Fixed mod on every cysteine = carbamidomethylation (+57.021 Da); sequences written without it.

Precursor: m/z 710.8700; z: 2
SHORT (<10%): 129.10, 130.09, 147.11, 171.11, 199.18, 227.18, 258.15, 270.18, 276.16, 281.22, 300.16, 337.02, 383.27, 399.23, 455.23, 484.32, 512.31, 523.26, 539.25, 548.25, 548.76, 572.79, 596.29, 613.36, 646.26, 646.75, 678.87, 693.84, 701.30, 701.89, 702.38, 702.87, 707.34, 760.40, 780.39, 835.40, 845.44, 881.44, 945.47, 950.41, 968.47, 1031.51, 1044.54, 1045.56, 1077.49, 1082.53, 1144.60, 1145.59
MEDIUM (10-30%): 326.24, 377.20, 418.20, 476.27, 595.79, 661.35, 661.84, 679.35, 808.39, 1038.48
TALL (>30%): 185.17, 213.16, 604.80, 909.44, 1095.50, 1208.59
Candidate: VLLGETM(+15.99)GQVTEK, 90%
Explained intensity: 81%; Measured neutral mass: 1419.725 Da; Order not shown by the fragments: V1-L2, G8-Q9
What each peak is: 129.10 -> y1-H2O, 130.09 -> y1-NH3, 147.11 -> y1, 171.11 -> int(LG), 185.17 -> a2, 199.18 -> int(LL-CO), 213.16 -> b2, 227.18 -> int(LL), 258.15 -> y2-H2O, 276.16 -> y2, 300.16 -> int(LGE), 326.24 -> b3, 377.20 -> y3, 383.27 -> b4, 455.23 -> y8²⁺, 476.27 -> y4, 484.32 -> a5, 512.31 -> b5, 539.25 -> y10-H2O²⁺, 548.25 -> y10²⁺, 572.79 -> y11-CH4SO²⁺, 595.79 -> y11-H2O²⁺, 596.29 -> y11-NH3²⁺, 604.80 -> y11²⁺, 613.36 -> b6, 661.35 -> y6, 678.87 -> precursor-CH4SO²⁺, 808.39 -> y7, 845.44 -> y8-CH4SO, 909.44 -> y8, 945.47 -> b9, 1031.51 -> y10-CH4SO, 1038.48 -> y9, 1044.54 -> b10, 1077.49 -> y10-H2O, 1095.50 -> y10, 1145.59 -> b11, 1208.59 -> y11

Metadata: The sample is from Homo sapiens. The experiment used HCD for fragmentation.